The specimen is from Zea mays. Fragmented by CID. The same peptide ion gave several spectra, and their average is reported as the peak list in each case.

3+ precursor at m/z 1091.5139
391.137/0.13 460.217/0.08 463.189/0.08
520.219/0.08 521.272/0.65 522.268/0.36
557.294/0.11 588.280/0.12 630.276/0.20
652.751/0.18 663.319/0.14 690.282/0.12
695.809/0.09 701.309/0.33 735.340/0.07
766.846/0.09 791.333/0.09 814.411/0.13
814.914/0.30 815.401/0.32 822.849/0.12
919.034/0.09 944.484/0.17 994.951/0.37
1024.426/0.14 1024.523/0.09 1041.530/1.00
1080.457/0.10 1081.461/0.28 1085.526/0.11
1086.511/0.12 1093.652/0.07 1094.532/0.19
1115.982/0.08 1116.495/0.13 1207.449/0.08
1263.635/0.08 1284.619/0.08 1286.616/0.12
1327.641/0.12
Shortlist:
* VMC(cam)PTTTGEDDPLIN(deam)PFVDGAPPLASLAC(cam)GR [90%]
Modifications: carbamidomethylation on C3, deamidation on N15 and carbamidomethylation on C29; Matched intensity: 40%; Cleavages seen: 10 of 30; Order not shown by the fragments: V1-C3, P4-T6, G8-D11, P12-N15, P16-V18, D19-A21, P23-A25, S26-L27, A28-R31
Annotation:
m/z 391.137: b3
m/z 463.189: y4
m/z 521.272: y10 2+
m/z 663.319: y6
m/z 690.282: b6
m/z 791.333: b7
m/z 814.411: y16 2+
m/z 944.484: y9
m/z 1024.523: y10-NH3
m/z 1041.530: y10
m/z 1085.526: prec-H2O 3+
m/z 1207.449: b11
m/z 1284.619: y13